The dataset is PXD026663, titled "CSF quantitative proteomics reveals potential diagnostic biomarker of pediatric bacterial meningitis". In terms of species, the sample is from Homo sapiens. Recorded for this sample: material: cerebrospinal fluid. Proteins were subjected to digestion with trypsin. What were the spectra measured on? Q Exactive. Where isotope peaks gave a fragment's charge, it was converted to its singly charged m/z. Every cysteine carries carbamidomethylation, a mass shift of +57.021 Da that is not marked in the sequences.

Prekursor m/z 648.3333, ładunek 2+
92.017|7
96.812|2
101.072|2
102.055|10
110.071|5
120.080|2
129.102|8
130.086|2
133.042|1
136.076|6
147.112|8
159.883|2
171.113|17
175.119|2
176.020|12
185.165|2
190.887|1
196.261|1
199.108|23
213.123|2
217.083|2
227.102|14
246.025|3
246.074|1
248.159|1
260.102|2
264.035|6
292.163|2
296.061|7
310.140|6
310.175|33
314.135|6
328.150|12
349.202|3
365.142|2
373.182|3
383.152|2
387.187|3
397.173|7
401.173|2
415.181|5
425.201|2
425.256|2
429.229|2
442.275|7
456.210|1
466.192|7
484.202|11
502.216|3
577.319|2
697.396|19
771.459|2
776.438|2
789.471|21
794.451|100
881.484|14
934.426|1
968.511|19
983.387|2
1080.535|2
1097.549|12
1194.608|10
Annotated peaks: 175.119 (y1), 442.275 (y4), 697.396 (y7), 349.202 (y7 2+), 794.451 (y8), 881.484 (y9), 968.511 (y10), 1097.549 (y11), 1194.608 (y12), 199.108 (b2), 328.150 (b3), 415.181 (b4), 502.216 (b5), 292.163 (y6-NH3 2+), 776.438 (y8-H2O), 1080.535 (y11-NH3), 310.140 (b3-H2O), 397.173 (b4-H2O), 484.202 (b5-H2O), 171.113 (a2), 387.187 (a4), 217.083 (internal ES), 227.102 (internal PE), 314.135 (internal PES), 102.055 (imm. E)
Candidate sequences:
1. TPESSPPGTPIGR (confidence 99%)
PTMs: none
Formula: C55H90N16O20
Calculated monoisotopic mass: 1294.6517 Da
Error: +0.2 ppm
Bond coverage: 8 of 12
Taxon: Homo sapiens